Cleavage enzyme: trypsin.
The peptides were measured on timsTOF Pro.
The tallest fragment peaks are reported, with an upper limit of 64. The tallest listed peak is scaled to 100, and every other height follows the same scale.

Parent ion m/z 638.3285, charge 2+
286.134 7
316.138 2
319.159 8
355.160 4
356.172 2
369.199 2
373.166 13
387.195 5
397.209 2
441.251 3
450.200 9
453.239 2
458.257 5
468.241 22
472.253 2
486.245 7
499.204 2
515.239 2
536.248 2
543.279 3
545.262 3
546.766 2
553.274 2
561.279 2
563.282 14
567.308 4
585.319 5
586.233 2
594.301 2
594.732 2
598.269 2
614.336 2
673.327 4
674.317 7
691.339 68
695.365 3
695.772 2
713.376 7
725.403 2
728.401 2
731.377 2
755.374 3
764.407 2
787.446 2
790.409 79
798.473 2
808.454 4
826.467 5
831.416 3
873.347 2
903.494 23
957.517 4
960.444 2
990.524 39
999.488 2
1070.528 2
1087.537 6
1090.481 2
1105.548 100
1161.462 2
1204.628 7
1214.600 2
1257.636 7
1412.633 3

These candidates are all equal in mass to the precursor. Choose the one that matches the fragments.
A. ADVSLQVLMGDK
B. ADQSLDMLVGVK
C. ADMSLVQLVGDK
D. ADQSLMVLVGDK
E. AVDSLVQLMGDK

Option E, AVDSLVQLMGDK.

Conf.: almost certain
Peak annotations:
| m/z | ion |
|---|---|
| 286.134 | b3 |
| 319.159 | y3 |
| 355.160 | b4-18 |
| 373.166 | b4 |
| 387.195 | y7-17^2 |
| 450.200 | y4 |
| 458.257 | a5 |
| 468.241 | b5-18 |
| 472.253 | VQLM internal |
| 486.245 | b5 |
| 545.262 | y5-18 |
| 553.274 | y10^2 |
| 563.282 | y5 |
| 567.308 | b6-18 |
| 585.319 | b6 |
| 594.301 | y11-17^2 |
| 673.327 | y6-18 |
| 674.317 | y6-17 |
| 691.339 | y6 |
| 695.365 | b7-18 |
| 713.376 | b7 |
| 790.409 | y7 |
| 808.454 | b8-18 |
| 826.467 | b8 |
| 903.494 | y8 |
| 957.517 | b9 |
| 990.524 | y9 |
| 1087.537 | y10-18 |
| 1105.548 | y10 |
| 1204.628 | y11 |